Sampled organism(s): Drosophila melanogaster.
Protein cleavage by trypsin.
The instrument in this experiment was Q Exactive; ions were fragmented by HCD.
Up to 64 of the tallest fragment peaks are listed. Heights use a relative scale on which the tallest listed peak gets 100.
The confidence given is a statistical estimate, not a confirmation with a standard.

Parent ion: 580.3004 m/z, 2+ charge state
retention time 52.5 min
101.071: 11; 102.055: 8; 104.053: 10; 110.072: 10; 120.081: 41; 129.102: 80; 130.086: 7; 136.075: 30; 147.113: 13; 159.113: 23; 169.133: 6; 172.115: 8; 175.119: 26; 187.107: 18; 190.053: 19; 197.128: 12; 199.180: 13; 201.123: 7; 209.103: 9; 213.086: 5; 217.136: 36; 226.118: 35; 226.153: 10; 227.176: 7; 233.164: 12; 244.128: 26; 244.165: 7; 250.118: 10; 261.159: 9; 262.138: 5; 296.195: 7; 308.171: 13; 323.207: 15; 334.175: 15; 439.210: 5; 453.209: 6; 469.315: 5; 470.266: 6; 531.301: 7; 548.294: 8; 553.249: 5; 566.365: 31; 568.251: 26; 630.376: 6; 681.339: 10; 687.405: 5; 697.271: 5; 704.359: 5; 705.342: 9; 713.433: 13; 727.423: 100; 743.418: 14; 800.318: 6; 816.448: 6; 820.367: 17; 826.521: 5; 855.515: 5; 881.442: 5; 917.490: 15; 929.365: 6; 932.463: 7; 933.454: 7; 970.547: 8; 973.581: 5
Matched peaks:
- y1 +R, 175.119
- y4 +VWA, 531.301
- y5 +V, 630.376
- y6 +P, 727.423
- y7 +K, 855.515
- y8 +D, 970.547
- b1 +[Acetyl]-M[Oxidation], 190.053
- imm(M), 104.053
Candidates:
1. [Acetyl]-M[Oxidation]DKPVVWAR (very strong, 99%)
PTMs: acetylation on the N-terminus and oxidation on M1
Calculated mass: 1158.5856 Da
Mass error: +0.6 ppm
Bond coverage: 6 of 8
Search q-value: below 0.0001
Protein match: Small ribosomal subunit protein eS28 (RpS28b, Q9W334)
Species: Drosophila melanogaster
Observed mass: 1158.586 Da